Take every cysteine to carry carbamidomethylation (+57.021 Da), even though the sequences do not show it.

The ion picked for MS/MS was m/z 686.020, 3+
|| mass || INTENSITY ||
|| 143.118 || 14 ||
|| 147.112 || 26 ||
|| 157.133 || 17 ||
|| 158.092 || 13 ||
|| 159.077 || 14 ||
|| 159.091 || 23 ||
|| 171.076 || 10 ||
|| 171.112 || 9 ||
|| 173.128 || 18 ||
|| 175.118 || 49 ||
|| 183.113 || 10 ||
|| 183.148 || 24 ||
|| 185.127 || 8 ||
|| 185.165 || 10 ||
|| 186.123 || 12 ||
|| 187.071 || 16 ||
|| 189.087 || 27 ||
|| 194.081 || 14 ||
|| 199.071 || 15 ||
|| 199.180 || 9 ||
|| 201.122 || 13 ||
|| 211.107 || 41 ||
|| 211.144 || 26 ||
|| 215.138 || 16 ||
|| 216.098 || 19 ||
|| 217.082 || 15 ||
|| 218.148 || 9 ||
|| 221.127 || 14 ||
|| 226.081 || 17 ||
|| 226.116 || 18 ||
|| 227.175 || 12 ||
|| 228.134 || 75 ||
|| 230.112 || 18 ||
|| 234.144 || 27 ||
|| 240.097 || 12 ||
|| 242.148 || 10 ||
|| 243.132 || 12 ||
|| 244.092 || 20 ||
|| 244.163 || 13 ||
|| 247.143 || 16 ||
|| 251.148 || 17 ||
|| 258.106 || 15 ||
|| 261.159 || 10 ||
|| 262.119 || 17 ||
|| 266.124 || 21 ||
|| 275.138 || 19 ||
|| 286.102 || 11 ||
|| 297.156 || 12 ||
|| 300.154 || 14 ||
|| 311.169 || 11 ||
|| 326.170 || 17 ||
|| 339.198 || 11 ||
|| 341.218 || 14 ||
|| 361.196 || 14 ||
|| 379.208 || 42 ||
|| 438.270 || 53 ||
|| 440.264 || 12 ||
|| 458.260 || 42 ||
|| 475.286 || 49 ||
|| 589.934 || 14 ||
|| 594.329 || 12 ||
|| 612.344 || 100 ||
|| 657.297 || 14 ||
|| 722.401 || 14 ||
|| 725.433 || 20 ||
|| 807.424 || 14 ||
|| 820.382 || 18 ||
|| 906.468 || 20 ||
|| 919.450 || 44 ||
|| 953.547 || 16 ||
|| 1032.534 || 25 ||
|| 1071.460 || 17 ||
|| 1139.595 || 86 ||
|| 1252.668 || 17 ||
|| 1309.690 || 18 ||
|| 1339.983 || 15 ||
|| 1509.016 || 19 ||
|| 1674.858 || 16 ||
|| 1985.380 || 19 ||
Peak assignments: 147.112 is y1, 234.144 is y2, 475.286 is y4, 612.344 is y5, 725.433 is y6, 953.547 is y8, 1139.595 is y10, 1252.668 is y11, 1309.690 is y12, 228.134 is b2, 458.260 is y4-NH3, 594.329 is y5-H2O, 211.107 is b2-NH3, 300.154 is int. LGE, 379.208 is int. IHQ
Leading candidate: VQDTSNTGLGEDIIHQLSK picked at isotope +1 (90%)
Share of listed intensity explained: 35% | Source protein: WD repeat-containing protein 75 (WDR75, Q8IWA0) | Residues: 792-810 | Taxon: Homo sapiens

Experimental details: Source species: Homo sapiens. The protease used was trypsin. Precursors were fragmented using HCD.